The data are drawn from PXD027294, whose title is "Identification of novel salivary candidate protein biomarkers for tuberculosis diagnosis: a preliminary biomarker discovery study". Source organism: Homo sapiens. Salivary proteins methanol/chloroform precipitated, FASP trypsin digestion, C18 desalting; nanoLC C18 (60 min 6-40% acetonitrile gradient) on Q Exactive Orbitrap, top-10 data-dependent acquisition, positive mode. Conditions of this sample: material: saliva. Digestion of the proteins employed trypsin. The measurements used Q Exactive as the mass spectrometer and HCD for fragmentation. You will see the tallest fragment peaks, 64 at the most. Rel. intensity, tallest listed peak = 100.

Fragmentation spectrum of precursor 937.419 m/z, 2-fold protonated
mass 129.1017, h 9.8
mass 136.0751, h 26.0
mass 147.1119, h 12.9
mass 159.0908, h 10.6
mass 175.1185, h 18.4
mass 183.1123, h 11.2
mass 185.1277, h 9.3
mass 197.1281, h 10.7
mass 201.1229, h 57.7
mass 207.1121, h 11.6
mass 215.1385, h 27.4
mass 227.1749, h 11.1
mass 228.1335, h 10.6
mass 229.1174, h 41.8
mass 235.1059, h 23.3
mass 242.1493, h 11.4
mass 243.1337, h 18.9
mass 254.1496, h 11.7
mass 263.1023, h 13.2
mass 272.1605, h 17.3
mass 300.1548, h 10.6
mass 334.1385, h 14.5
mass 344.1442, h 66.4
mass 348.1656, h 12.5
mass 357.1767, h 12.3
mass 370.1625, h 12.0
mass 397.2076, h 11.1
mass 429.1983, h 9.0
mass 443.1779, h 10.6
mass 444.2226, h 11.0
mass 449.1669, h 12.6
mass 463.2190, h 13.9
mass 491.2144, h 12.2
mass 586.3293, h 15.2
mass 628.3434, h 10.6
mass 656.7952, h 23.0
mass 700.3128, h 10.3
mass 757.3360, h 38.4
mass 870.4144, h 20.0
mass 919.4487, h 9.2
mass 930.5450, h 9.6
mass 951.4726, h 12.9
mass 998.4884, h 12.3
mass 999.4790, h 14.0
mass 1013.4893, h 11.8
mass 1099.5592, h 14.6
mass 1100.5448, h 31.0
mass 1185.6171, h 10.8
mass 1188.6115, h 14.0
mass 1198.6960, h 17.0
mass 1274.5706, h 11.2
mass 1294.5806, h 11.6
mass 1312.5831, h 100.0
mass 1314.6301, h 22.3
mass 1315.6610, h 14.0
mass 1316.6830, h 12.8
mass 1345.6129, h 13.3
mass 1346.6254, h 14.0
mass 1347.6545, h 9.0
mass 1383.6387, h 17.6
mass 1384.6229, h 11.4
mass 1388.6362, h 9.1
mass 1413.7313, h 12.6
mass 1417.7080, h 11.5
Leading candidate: DLDFAPDTELGSSEYSK
Match probability: 99%
PTMs: none; Calculated mass: 1872.8265 Da; Backbone bonds with an ion: 9 of 16; Precursor neutral mass: 1872.823 Da; Termini: one end was not made by the enzyme
Labelled peaks:
147.1119 y1+
397.2076 y3+
700.3128 y6+
757.3360 y7+
870.4144 y8+
1312.5831 y12+
656.7952 y12++
1383.6387 y13+
229.1174 b2+
344.1442 b3+
491.2144 b4+
129.1017 y1-H2O+
1294.5806 y12-H2O+
201.1229 a2+
463.2190 a4+
215.1385 int(EL-CO)
235.1059 int(DF-CO)
243.1337 int(EL)
263.1023 int(DF)
300.1548 int(ELG)
334.1385 int(DFA)
443.1779 int(PDTE)
136.0751 Y immonium